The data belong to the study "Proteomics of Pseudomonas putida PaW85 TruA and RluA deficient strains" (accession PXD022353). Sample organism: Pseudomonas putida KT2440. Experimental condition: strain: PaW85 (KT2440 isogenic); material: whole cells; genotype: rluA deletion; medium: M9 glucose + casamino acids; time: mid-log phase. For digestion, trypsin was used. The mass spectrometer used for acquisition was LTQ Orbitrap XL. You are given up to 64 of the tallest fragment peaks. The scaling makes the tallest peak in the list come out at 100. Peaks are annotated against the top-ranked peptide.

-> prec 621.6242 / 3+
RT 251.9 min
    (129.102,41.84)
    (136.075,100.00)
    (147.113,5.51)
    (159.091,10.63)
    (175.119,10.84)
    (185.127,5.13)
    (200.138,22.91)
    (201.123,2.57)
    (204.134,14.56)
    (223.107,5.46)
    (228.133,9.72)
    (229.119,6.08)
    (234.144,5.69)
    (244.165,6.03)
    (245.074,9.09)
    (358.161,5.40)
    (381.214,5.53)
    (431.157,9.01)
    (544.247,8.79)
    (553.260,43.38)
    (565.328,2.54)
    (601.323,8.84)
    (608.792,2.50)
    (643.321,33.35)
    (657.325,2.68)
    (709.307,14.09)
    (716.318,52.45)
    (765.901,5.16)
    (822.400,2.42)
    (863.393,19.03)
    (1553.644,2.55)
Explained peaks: y1 at 147.113; y2 at 234.144; y3 at 381.214; y5 at 553.260; y6 at 716.318; y7 at 863.393; b4 at 544.247; b5 at 643.321; y1-H2O at 129.102; int. LD-CO at 201.123; int. LD at 229.119; int. DE at 245.074; int. LDE at 358.161; immonium Y at 136.075; immonium W at 159.091
Likeliest peptide: DWKNVLDEFYGDFSK [firm]
Mods: none | Mass error: -0.8 ppm | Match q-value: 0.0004 | From protein: DNA topoisomerase 1 (topA, Q88KZ9) | Taxon: Pseudomonas putida | Measured neutral mass: 1861.851 Da | Residues whose order the peaks leave open: D1-N4, L6-E8, G11-D12